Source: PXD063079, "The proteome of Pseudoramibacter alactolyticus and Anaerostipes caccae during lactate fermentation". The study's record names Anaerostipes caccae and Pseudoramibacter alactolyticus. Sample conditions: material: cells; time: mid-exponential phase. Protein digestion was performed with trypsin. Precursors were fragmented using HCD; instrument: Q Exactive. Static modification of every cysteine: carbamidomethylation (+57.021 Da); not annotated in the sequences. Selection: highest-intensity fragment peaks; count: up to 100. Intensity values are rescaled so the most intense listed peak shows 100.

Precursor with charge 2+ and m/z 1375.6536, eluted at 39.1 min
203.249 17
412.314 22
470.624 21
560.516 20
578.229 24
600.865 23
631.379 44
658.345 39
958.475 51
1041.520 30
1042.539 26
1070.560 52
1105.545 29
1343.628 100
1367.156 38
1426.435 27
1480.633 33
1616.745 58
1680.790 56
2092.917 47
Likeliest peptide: KITEADGQNITVEM(+15.99)DMPDDIEITR
Confidence: long shot, 35%
Alternative assignments: KITEADGQNITVEMDM(+15.99)PDDIEITR (long shot, 25%)
Neutral mass: 2749.293 Da
Fragment assignments (top candidate):
| m/z | ion |
|---|---|
| 631.379 | y5 |
| 658.345 | b6 |
| 958.475 | y8 |
| 1070.560 | b10 |
| 1367.156 | p-NH3²⁺ |
| 1480.633 | y12 |
| 1616.745 | y14-CH4SO |
| 2092.917 | y18 |